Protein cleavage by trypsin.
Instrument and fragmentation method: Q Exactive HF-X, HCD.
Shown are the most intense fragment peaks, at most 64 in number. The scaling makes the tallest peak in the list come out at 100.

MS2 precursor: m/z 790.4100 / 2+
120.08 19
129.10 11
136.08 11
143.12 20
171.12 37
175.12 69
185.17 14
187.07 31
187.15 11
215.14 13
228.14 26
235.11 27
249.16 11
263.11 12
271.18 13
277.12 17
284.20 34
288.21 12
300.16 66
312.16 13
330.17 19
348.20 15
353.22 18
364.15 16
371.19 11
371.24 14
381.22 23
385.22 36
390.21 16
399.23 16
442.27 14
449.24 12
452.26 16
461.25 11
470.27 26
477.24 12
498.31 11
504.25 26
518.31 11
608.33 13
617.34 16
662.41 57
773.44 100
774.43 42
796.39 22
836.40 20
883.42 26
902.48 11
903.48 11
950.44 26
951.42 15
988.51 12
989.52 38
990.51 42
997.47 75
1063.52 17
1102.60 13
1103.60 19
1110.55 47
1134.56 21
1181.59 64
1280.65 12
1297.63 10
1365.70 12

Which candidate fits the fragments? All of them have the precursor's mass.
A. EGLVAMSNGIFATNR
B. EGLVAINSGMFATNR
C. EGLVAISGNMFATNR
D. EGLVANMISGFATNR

Choice B (EGLVAINSGMFATNR). Matched b and y ions: 10 for A, 13 for B, 11 for C and 10 for D.

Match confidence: almost certain
Peaks accounted for:
ion	m/z
immonium F	120.08
y1	175.12
b2	187.07
int. LVA	284.20
b3	300.16
b4-H2O	381.22
y3	390.21
b4	399.23
a5	442.27
b5-H2O	452.26
y4	461.25
b5	470.27
y5	608.33
y7	796.39
y8	883.42
y9	997.47
y10	1110.55
y11	1181.59
y12	1280.65